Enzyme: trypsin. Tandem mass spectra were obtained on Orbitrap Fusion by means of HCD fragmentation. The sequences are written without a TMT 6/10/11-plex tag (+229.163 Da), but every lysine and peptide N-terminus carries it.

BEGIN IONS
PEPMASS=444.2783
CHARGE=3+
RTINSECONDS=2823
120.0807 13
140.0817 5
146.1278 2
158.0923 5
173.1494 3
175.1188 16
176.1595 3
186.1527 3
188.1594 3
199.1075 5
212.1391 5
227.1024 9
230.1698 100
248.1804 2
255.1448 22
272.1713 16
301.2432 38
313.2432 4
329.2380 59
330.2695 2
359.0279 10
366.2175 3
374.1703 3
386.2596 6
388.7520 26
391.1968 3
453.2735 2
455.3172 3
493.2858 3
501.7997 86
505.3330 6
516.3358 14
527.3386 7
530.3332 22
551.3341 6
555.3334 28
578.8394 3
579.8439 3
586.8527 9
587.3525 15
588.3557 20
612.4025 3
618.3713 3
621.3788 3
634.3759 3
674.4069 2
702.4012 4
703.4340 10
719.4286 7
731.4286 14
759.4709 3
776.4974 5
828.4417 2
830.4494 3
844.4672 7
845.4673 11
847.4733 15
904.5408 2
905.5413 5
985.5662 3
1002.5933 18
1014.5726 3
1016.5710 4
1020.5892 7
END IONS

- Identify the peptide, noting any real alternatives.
    VPEFKPR 99%

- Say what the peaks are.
  175.1188 -> y1, 272.1713 -> y2, 776.4974 -> y4, 388.7520 -> y4 2+, 905.5413 -> y5, 453.2735 -> y5 2+, 1002.5933 -> y6, 501.7997 -> y6 2+, 329.2380 -> b1, 555.3334 -> b3, 702.4012 -> b4, 530.3332 -> b5 2+, 158.0923 -> y1-NH3, 255.1448 -> y2-NH3, 612.4025 -> y3-NH3, 759.4709 -> y4-NH3, 985.5662 -> y6-NH3, 493.2858 -> y6-NH3 2+, 301.2432 -> a1, 527.3386 -> a3, 674.4069 -> a4, 199.1075 -> int. PE-CO, 227.1024 -> int. PE, 374.1703 -> int. PEF, 455.3172 -> int. KP, 505.3330 -> int. FK, 634.3759 -> int. EFK, 731.4286 -> int. PEFK, 120.0807 -> imm. F, 230.1698 -> whole tag

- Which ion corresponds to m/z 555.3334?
  m/z 555.3334 corresponds to b3, i.e. the first 3 residues (VPE), charge 1+.